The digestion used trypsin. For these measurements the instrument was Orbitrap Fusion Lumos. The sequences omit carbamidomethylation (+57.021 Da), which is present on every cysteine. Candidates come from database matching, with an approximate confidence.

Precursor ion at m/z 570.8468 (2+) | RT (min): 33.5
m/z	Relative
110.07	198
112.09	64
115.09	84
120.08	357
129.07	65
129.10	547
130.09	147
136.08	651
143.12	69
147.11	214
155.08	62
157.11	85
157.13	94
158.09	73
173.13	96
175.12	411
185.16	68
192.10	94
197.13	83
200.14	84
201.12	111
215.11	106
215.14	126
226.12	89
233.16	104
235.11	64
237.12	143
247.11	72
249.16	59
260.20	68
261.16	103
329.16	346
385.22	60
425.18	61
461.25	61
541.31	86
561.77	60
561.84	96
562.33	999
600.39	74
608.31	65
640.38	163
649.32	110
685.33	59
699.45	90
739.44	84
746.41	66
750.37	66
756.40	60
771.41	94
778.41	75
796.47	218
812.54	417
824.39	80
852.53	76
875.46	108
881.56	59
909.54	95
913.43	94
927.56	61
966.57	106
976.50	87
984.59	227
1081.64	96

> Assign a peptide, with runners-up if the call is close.
RGDIVVVGIGR
Assignment confidence: 0.99

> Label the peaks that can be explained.
ion	m/z
y1	175.12
y6	600.39
y7	699.45
y8	812.54
y9	927.56
y10	984.59
b3	329.16
b5	541.31
b6	640.38
b7	739.44
b8	796.47
b9	909.54
b10	966.57
y1-H2O	157.11
y1-NH3	158.09
y2-NH3	215.11
y4-NH3	385.22
a9	881.56
precursor-H2O(2+)	561.84
precursor-NH3(2+)	562.33
imm. R-NH3	112.09